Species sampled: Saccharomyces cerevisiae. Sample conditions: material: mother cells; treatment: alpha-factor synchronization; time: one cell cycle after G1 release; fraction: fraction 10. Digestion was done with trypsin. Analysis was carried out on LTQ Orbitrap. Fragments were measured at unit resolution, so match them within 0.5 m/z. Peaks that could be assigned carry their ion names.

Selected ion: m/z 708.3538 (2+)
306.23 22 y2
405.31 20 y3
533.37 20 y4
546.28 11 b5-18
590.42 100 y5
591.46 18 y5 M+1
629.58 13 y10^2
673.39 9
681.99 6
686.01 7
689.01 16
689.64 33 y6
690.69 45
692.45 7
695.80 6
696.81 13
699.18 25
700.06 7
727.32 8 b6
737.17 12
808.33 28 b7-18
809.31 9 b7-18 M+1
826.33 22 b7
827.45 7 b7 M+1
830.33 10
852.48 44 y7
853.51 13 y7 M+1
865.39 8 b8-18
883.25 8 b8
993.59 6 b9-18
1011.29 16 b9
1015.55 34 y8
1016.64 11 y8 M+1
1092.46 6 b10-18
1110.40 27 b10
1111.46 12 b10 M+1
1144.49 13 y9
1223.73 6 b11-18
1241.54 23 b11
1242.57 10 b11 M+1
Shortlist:
- ASIEYYVGQVMR (99%)
Molecular formula: C63H98N16O19S; Monoisotopic mass: 1414.6915 Da; Precursor error: +1.1 ppm; Share of listed intensity explained: 77%; Source protein: Exosome complex exonuclease DIS3 (DIS3, Q08162); Organism: Saccharomyces cerevisiae; Residues the ladder does not order: A1-S2